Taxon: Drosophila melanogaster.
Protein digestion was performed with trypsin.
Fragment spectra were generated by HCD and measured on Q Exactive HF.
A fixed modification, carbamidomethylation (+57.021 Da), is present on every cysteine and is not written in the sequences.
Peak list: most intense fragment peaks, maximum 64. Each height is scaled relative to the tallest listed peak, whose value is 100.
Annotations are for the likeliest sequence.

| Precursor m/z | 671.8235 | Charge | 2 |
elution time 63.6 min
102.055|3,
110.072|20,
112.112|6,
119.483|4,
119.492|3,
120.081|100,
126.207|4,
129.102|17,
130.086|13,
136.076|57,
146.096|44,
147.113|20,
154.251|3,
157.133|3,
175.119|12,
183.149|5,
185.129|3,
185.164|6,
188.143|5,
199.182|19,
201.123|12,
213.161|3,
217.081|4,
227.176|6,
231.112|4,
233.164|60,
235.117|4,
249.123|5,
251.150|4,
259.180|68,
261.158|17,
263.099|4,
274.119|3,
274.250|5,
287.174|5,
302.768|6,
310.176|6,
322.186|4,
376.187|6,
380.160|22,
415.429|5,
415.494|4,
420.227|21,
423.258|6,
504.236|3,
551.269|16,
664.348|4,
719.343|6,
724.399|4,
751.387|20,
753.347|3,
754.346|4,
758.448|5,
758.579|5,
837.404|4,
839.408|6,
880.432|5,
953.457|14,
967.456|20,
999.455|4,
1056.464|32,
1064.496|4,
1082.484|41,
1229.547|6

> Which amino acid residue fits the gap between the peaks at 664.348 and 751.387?
Gap: 87.039 | Match: serine (S) | Residue mass: 87.032

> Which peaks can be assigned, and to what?
147.113 -> y1, 420.227 -> y3, 551.269 -> y4, 664.348 -> y5, 751.387 -> y6, 880.432 -> y7, 967.456 -> y8, 1082.484 -> y9, 1229.547 -> y10, 261.158 -> b2, 376.187 -> b3, 129.102 -> y1-H2O, 130.086 -> y1-NH3, 233.164 -> a2, 201.123 -> internal SL, 217.081 -> internal SE, 274.119 -> internal CL, 102.055 -> E immonium, 120.081 -> F immonium

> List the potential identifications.
LFDSESLMCLK
Chance of being right: 99%

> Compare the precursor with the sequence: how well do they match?
Calc. m/z 671.8227, error +1.2 ppm.

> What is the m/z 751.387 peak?
The m/z 751.387 peak is y6, meaning the last 6 residues (SLMCLK), charge 1+.